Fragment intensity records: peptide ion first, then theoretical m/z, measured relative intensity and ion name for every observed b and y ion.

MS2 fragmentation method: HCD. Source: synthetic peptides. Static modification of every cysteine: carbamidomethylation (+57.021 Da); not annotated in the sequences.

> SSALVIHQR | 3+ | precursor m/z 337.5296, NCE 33
175.071;14 = b2
175.119;46 = y1
220.622;27 = y3++
246.108;2 = b3
277.164;16 = y4++
303.178;31 = y2
326.698;9 = y5++
383.240;4 = y6++
440.236;81 = y3
553.320;100 = y4
652.389;73 = y5
765.473;14 = y6

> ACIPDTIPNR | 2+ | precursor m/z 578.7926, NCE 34
175.119;4 = y1
232.075;65 = b2
345.159;3 = b3
386.215;17 = y3
406.717;9 = y7++
499.299;3 = y4
600.346;30 = y5
715.373;8 = y6
812.426;100 = y7
925.510;9 = y8

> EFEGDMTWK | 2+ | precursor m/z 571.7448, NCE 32
147.113;37 = y1
277.118;14 = b2
333.192;51 = y2
434.240;38 = y3
565.280;40 = y4
680.307;17 = y5
737.329;100 = y6
866.371;64 = y7
1013.440;5 = y8

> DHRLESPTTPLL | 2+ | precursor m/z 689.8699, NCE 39
132.102;21 = y1
245.186;73 = y2
253.093;31 = b2
342.239;100 = y3
369.680;38 = b6++
409.194;34 = b3
418.206;25 = b7++
443.286;9 = y4
468.730;10 = b8++
519.254;11 = b9++
522.278;6 = b4
624.323;6 = b11++
651.321;42 = b5
738.353;58 = b6
835.406;4 = b7
936.453;14 = b8
1037.501;27 = b9

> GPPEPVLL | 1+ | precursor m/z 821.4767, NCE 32
155.081;47 = b2
245.186;33 = y2
252.134;36 = b3
344.254;4 = y3
381.177;67 = b4
441.307;100 = y4
478.230;9 = b5
570.350;1 = y5
577.298;31 = b6
667.403;11 = y6
690.382;45 = b7
764.455;19 = y7

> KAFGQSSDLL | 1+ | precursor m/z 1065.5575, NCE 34
200.139;7 = b2
245.186;7 = y2
347.208;23 = b3
360.213;2 = y3
404.229;8 = b4
447.245;3 = y4
532.288;35 = b5
534.277;3 = y5
619.320;28 = b6
662.336;5 = y6
706.352;17 = b7
719.357;4 = y7
821.379;100 = b8
866.425;8 = y8
934.463;44 = b9
937.463;3 = y9

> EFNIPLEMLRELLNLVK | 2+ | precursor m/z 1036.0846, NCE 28
147.113;21 = y1
246.181;26 = y2
277.118;16 = b2
359.265;16 = y3
391.161;100 = b3
473.308;21 = y4
504.245;30 = b4
586.392;12 = y5
686.850;6 = b11++
743.392;8 = b12++
784.466;63 = y13++
799.934;12 = b13++
828.519;3 = y7
841.008;11 = y14++
856.956;37 = b14++
898.029;11 = y15++
913.498;32 = b15++
963.032;10 = b16++
971.563;18 = y16++
984.620;7 = y8
1097.704;3 = y9
1228.745;7 = y10
1243.650;2 = b10
1357.787;3 = y11
1372.693;2 = b11
1485.777;8 = b12
1567.924;54 = y13
1598.861;9 = b13
1712.904;3 = b14